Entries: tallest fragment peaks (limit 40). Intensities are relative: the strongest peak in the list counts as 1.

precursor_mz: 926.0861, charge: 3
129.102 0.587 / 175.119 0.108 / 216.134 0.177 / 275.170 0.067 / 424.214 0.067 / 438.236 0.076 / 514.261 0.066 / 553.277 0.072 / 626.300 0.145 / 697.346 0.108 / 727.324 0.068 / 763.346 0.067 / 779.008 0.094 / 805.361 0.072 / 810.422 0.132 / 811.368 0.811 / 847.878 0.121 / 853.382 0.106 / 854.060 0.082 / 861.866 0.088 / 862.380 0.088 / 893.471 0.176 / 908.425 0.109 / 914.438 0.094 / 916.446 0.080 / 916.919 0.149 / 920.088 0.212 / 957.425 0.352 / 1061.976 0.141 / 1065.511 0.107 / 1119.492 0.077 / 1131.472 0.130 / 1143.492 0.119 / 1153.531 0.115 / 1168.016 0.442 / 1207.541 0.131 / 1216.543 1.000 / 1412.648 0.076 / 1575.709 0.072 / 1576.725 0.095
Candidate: ESKPPDSSKDECM[Oxidation]VKWCAIGHQER
Certainty: 90%
Mods: oxidation on M13
Explained intensity: 52%
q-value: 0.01
From protein: Serotransferrin (TF, Q29443)
Taxon: Bos taurus
Precursor neutral mass: 2775.236 Da
Stretches of unproven order: E1-S2, S7-D10, C12-C17, A18-I19, G20-E23
Interpreted peaks: 1216.543 = y21(2+), 811.368 = y21(3+), 1168.016 = y20(2+), 920.088 = precursor-H2O(3+), 626.300 = y5, 1061.976 = y18(2+), 810.422 = y7, 1207.541 = y21-H2O(2+), 175.119 = y1, 853.382 = y14(2+), 1576.725 = y13, 854.060 = y22(3+), 1119.492 = y19(2+), 438.236 = KPPD internal

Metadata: The sample was obtained from Bos taurus. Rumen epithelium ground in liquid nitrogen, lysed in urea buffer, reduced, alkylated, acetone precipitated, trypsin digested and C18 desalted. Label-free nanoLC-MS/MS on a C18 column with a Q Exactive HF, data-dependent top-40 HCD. The sample: strain: Holstein; material: rumen epithelium. The digestion used trypsin. The instrument in this experiment was Q Exactive HF; ions were fragmented by HCD.